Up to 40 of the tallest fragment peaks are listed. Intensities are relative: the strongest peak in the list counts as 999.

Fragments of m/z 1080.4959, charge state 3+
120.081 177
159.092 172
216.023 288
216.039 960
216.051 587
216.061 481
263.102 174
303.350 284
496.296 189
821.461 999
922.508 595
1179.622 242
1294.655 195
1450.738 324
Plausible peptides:
- GVGLYM[Oxidation]DEM[Oxidation]DGEFDVVGVDWATPIDHALR	about even, 60%
Peak labels: imm(F) (120.081) | imm(W) (159.092) | internal FD (263.102) | y4 (496.296) | y7 (821.461) | y8 (922.508) | y10 (1179.622) | y11 (1294.655) | y13 (1450.738)

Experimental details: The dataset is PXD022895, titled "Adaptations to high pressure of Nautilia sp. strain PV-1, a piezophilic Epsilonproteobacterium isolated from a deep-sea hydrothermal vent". Species of origin: Nautilia sp. PV-1. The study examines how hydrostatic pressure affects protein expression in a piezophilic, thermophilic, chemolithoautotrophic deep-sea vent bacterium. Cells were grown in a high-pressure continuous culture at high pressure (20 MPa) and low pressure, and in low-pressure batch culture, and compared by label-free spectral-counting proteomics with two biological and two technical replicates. Conditions of this sample: strain: PV-1; material: cells; genome: NZ_CP026530. Protein cleavage by trypsin. Measurements were performed with Q Exactive HF as the instrument.